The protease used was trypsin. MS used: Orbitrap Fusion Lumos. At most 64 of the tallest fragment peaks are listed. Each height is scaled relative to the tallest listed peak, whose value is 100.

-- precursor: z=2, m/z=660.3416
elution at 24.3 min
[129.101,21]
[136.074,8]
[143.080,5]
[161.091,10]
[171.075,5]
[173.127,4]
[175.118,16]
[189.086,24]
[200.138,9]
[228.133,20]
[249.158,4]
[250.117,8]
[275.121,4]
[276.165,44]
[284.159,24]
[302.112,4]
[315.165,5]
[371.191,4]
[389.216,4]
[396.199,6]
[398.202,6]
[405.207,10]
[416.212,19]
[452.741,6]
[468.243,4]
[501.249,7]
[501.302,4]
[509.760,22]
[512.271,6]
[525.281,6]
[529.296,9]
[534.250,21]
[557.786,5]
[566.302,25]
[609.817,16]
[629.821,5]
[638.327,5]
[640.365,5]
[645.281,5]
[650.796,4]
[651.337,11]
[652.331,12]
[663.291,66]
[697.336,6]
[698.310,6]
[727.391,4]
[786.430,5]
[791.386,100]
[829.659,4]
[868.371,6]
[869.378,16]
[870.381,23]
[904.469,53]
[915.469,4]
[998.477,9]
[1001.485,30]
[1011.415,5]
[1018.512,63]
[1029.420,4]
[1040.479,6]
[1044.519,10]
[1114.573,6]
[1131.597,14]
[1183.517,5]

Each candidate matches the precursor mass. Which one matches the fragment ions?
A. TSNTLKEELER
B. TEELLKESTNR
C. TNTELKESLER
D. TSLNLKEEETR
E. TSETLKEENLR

Candidate D.

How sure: firm
Peaks accounted for: 175.118 -> y1 | 276.165 -> y2 | 405.207 -> y3 | 534.250 -> y4 | 663.291 -> y5 | 791.386 -> y6 | 396.199 -> y6++ | 904.469 -> y7 | 452.741 -> y7++ | 1018.512 -> y8 | 509.760 -> y8++ | 1131.597 -> y9 | 566.302 -> y9++ | 609.817 -> y10++ | 189.086 -> b2 | 416.212 -> b4 | 529.296 -> b5 | 786.430 -> b7 | 915.469 -> b8 | 1044.519 -> b9 | 645.281 -> y5-H2O | 1001.485 -> y8-NH3 | 501.249 -> y8-NH3++ | 1114.573 -> y9-NH3 | 557.786 -> y9-NH3++ | 171.075 -> b2-H2O | 284.159 -> b3-H2O | 398.202 -> b4-H2O | 512.271 -> b5-NH3 | 640.365 -> b6-NH3 | 161.091 -> a2 | 501.302 -> a5 | 651.337 -> p-H2O++ | 200.138 -> internal-LN-CO | 228.133 -> internal-LN | 315.165 -> internal-SLN